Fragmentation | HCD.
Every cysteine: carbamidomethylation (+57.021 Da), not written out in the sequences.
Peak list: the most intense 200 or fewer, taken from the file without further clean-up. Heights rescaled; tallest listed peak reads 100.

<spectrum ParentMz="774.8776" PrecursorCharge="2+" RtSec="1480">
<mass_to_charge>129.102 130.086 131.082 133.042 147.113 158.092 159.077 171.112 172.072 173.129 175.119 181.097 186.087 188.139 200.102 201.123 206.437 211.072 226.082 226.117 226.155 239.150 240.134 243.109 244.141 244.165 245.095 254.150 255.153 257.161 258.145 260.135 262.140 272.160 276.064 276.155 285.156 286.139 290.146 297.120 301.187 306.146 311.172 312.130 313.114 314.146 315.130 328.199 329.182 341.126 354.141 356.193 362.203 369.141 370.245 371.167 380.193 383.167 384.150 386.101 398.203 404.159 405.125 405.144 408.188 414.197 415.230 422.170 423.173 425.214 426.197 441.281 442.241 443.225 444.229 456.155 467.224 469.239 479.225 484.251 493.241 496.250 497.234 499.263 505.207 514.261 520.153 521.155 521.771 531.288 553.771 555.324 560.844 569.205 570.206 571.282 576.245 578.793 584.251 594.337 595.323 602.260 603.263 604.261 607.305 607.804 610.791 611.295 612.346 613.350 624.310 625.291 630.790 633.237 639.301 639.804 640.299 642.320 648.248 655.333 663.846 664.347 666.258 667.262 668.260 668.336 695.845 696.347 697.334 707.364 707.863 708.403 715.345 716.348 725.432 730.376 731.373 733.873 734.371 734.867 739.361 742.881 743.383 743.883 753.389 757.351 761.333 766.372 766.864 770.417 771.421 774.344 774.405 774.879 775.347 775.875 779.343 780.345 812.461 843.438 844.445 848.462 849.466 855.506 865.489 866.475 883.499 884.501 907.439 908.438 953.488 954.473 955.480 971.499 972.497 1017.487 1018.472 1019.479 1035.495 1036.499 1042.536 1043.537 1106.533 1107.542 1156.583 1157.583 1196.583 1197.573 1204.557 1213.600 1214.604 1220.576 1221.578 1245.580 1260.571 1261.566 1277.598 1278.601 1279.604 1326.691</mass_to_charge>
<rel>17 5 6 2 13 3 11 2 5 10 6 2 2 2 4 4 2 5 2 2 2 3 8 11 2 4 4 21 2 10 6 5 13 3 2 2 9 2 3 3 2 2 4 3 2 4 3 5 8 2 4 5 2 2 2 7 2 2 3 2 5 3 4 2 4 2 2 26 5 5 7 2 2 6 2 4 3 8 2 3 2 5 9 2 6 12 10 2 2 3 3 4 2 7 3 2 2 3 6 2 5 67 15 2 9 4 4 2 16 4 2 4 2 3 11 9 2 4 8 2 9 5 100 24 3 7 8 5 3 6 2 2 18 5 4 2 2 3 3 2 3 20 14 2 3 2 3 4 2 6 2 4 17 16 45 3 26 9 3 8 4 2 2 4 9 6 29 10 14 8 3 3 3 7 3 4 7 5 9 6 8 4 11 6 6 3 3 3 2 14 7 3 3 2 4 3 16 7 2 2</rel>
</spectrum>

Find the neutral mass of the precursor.
In daltons, 1547.741, from (m/z − 1.00728) × 2.

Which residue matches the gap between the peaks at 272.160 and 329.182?
A difference of 57.022 is observed; it matches glycine (G), residue mass 57.021.

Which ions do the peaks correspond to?
147.11 y1, 262.14 y2, 422.17 y3, 569.21 y4, 666.26 y5, 779.34 y6, 907.44 y7, 1035.50 y8, 1106.53 y9, 553.77 y9(2+), 1220.58 y10, 610.79 y10(2+), 1277.60 y11, 639.30 y11(2+), 695.85 y12(2+), 739.36 y13(2+), 159.08 b2, 272.16 b3, 329.18 b4, 443.23 b5, 514.26 b6, 642.32 b7, 770.42 b8, 883.50 b9, 129.10 y1-18, 130.09 y1-17, 404.16 y3-18, 405.14 y3-17, 505.21 y4-64, 602.26 y5-64, 648.25 y5-18, 715.35 y6-64, 761.33 y6-18, 843.44 y7-64, 971.50 y8-64, 1017.49 y8-18, 1018.47 y8-17, 1042.54 y9-64, 521.77 y9-64(2+), 1156.58 y10-64, 578.79 y10-64(2+), 1213.60 y11-64, 1260.57 y11-17, 607.31 y11-64(2+), 630.79 y11-17(2+), 1326.69 y12-64, 663.85 y12-64(2+), 707.36 y13-64(2+), 254.15 b3-18, 311.17 b4-18, 425.21 b5-18, 426.20 b5-17, 496.25 b6-18, 497.23 b6-17, 624.31 b7-18, 625.29 b7-17, 753.39 b8-17, 865.49 b9-18, 866.48 b9-17, 131.08 a2, 244.17 a3, 301.19 a4, 415.23 a5, 855.51 a9, 742.88 parent-64(2+), 766.37 parent-17(2+), 774.88 parent(2+), 158.09 NA-28 internal, 171.11 IG internal, 172.07 GN internal, 173.13 SI-28 internal, 186.09 NA internal, 200.10 AQ internal, 201.12 SI internal, 240.13 SIG-18 internal, 243.11 GNA internal, 245.10 PM(ox) internal, 257.16 QK internal, 258.15 SIG internal, 276.06 CD internal, 285.16 IGN internal, 314.15 NAQ internal, 328.20 AQK internal, 356.19 IGNA internal, 370.25 QKL internal, 371.17 GNAQ internal, 405.13 PM(ox)C internal, 441.28 AQKL internal, 442.24 NAQK internal, 520.15 PM(ox)CD internal, 133.04 imm(C(cam)), 255.15 b3-18 M+1, 423.17 y3 M+1, 444.23 b5 M+1, 521.16 PM(ox)CD internal M+1, 570.21 y4 M+1, 603.26 y5-64 M+1, 604.26 y5-64 M+2, 607.80 y11-64(2+) M+1, 611.30 y10(2+) M+1, 639.80 y11(2+) M+1, 664.35 y12-64(2+) M+1, 667.26 y5 M+1, 668.26 y5 M+2, 696.35 y12(2+) M+1, 707.86 y13-64(2+) M+1, 716.35 y6-64 M+1, 743.38 parent-64(2+) M+1, 743.88 parent-64(2+) M+2, 771.42 b8 M+1, 780.35 y6 M+1, 844.45 y7-64 M+1, 884.50 b9 M+1, 908.44 y7 M+1, 972.50 y8-64 M+1, 1019.48 y8-17 M+1, 1036.50 y8 M+1, 1043.54 y9-64 M+1, 1107.54 y9 M+1, 1157.58 y10-64 M+1, 1214.60 y11-64 M+1, 1221.58 y10 M+1, 1261.57 y11-17 M+1, 1278.60 y11 M+1, 1279.60 y11 M+2

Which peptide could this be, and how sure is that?
* ASIGNAQKLPM(ox)CDK	99%

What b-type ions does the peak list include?
b2, b3, b4, b5, b6, b7, b8 and b9.

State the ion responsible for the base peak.
The ion at m/z 666.258 is y5, corresponding to the last 5 residues (PMCDK), charge 1+.

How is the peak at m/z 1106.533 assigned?
That peak, m/z 1106.533, is y9: the last 9 residues (AQKLPMCDK), charge 1+.

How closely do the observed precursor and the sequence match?
Referenced to the computed m/z of 774.8791, the error is -1.9 ppm.